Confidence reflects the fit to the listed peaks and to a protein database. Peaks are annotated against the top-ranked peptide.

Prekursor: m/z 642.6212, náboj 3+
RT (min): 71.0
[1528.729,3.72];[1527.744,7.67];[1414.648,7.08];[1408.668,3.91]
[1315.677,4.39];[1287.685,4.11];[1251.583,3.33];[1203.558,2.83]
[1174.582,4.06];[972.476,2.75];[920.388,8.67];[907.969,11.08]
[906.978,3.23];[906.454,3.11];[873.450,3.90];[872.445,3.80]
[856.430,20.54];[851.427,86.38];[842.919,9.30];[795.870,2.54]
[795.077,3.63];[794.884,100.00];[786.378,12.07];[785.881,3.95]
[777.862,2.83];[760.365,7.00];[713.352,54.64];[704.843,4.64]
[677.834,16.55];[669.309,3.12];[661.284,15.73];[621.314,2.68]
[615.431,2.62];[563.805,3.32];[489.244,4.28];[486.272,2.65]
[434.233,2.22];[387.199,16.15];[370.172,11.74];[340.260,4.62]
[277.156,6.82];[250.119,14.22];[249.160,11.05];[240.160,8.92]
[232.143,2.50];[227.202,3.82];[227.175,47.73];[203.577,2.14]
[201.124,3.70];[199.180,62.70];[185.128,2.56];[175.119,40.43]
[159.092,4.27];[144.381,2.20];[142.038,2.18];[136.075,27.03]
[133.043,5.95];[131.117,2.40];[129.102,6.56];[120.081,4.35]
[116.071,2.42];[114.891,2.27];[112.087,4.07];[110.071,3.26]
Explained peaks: 175.119: y1; 232.143: y2; 489.244: y4; 661.284: y6; 760.365: y7; 920.388: y8; 250.119: a2; 112.087: imm R-17; 133.043: imm C(cam); 136.075: imm Y
Best match: NYPSSLC(+57.02)ALC(+57.02)VGDEQGR (fairly high)
Elemental formula: C78H124N24O29S2
Calculated monoisotopic mass: 1924.8407 Da
Mass error: +0.5 ppm
Matched intensity: 17%
Bond coverage: 6 of 16
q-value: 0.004
Protein's organism: Homo sapiens
Neutral mass: 1924.842 Da

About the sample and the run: Sample species: Homo sapiens. Sample details: material: urine; method: Orbitrap Exploris 480, FAIMS 3 compensation voltages, 180 min gradient. Digest: trypsin. MS2 fragmentation method: HCD.